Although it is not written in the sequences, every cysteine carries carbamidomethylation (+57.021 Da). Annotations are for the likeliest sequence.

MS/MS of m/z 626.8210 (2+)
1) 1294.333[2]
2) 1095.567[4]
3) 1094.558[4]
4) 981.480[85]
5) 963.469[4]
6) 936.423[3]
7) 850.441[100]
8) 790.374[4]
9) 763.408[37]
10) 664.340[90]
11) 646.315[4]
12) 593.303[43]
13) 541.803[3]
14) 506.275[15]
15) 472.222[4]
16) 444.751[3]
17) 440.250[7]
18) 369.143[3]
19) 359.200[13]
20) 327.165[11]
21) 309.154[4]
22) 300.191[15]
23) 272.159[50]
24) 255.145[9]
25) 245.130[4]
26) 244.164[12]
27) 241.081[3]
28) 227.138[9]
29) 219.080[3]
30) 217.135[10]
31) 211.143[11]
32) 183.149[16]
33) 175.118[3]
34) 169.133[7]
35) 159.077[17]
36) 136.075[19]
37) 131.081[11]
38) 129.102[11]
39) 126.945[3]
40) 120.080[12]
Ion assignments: 120.08 immonium F | 131.08 a2 | 159.08 b2 | 175.12 y1 | 217.14 IM-CO internal | 219.08 MS internal | 244.16 a3 | 245.13 IM internal | 255.15 y2-NH3 | 272.16 b3 | 359.20 y3 | 472.22 b5-H2O | 506.28 y4 | 593.30 y5 | 664.34 y6 | 763.41 y7 | 850.44 y8 | 963.47 b10-H2O | 981.48 b10 | 1094.56 y10 | 1095.57 y10 isotope
Candidate peptides:
1) SAIMSVASFSPR (confidence 70%)
2) SALMSVASFSPR (confidence 30%)

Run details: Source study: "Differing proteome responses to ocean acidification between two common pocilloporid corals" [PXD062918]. The origin of the sample is Stylophora pistillata. Sample conditions: material: whole body tissue; treatment: seawater pCO2 ~940 ppm; time: 62 days; medium: seawater at 28 C; method: Q Exactive HF, label-free. Digestion was done with trypsin. How were the ions fragmented? By HCD.